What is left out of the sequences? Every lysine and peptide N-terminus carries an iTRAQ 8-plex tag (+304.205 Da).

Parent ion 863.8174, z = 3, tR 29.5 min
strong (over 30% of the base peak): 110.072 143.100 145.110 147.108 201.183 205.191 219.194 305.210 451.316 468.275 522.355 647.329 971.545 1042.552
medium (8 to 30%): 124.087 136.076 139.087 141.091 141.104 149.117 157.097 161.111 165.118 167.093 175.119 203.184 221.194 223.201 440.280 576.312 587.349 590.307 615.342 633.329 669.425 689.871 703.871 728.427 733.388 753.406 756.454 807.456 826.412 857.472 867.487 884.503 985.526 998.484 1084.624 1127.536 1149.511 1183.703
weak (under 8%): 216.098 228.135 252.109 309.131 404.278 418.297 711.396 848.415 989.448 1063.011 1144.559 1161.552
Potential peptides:
- YFIEQGHNIVLSQSFAK, probability 0.99
Modified residues: only the fixed ones | Mass error: +3.5 ppm | Cleavages seen: 16 of 16 | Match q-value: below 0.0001 | Taxon: Acanthochromis polyacanthus | Neutral mass: 2588.430 Da | Stretches of unproven order: none
Marked peaks: y1 451.316, y2 522.355, y3 669.425, y4 756.454, y5 884.503, y6 971.545, y7 1084.624, y8 1183.703, b1 468.275, b2 615.342, b3 728.427, b4 857.472, b5 985.526, b6 1042.552, b7²⁺ 590.307, b8²⁺ 647.329, b9²⁺ 703.871, b10²⁺ 753.406, y5-NH3 867.487, a1 440.280, a2 587.349, int. SQ 216.098, int. NI 228.135, int. HN 252.109, int. GHN 309.131, imm H 110.072, imm Y 136.076, tag ion 305.210

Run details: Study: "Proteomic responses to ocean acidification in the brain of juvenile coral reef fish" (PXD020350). The sample originates from Acanthochromis polyacanthus. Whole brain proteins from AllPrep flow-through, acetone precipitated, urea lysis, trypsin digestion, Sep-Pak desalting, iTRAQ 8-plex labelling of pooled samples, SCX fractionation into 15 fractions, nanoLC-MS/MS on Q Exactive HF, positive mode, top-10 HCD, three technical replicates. Recorded for this sample: material: whole brain; time: juvenile, 5 weeks old; extract: protein, tryptic peptides, SCX fractionated; mixed channels: control and elevated CO2 (short-term, long-term, inter-generational) for sensitive and tolerant parental phenotypes. The peptides result from digestion with trypsin. Spectra from Q Exactive HF.